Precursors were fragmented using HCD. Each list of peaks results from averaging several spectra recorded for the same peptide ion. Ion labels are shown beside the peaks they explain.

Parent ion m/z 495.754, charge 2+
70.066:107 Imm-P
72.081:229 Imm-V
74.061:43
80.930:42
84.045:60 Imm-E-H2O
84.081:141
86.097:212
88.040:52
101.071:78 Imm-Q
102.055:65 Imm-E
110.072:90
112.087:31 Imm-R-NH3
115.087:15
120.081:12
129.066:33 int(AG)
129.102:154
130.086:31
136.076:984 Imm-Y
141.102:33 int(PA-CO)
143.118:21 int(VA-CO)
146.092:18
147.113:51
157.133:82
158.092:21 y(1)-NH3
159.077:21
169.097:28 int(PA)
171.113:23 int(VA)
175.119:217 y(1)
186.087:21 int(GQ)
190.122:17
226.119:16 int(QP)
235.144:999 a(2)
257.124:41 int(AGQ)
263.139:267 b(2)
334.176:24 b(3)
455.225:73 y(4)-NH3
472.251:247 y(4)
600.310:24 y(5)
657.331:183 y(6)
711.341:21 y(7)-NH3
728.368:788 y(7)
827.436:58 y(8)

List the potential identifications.
YVAGQPAER - 0.99

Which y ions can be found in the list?
y1, y4, y5, y6, y7 and y8.

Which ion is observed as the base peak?
The peak at m/z 235.144 is a(2): the first 2 residues (YV), charge 1+, minus CO.

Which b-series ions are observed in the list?
b2 and b3.

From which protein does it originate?
UPF0294 protein YafD (yafD, P0A8U2), residues 10 to 18.